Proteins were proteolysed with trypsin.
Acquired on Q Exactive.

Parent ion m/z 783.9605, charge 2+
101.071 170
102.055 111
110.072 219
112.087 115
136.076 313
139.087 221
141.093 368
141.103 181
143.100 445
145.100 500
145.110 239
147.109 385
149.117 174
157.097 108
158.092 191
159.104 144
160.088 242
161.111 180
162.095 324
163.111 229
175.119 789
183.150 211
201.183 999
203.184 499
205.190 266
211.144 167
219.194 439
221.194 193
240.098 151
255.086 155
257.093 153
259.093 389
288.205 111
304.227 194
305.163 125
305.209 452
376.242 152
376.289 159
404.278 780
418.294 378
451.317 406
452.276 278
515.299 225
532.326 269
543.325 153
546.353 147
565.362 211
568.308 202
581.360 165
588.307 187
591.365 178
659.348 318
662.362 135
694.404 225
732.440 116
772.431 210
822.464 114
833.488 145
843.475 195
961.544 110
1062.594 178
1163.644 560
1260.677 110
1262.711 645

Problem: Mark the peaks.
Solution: 175.119: y1 +R, 532.326: y4 +PLF, 732.440: y6 +SL, 833.488: y7 +T, 961.544: y8 +Q, 1062.594: y9 +T, 1163.644: y10 +T, 404.278: b1 +[iTRAQ8plex]-V, 158.092: y1-NH3, 305.163: y2-NH3, 515.299: y4-NH3, 376.289: a1, 101.071: immonium Q, 112.087: immonium R-NH3

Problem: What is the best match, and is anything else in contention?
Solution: [iTRAQ8plex]-VTTQTSLPLFR
Confidence: secure, 99%
Other possibilities: none found

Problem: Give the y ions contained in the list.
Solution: y1, y4, y6, y7, y8, y9 and y10.

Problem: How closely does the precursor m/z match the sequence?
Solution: Calculation gives m/z 783.9615, hence an error of -1.2 ppm.

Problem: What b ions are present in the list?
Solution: b1.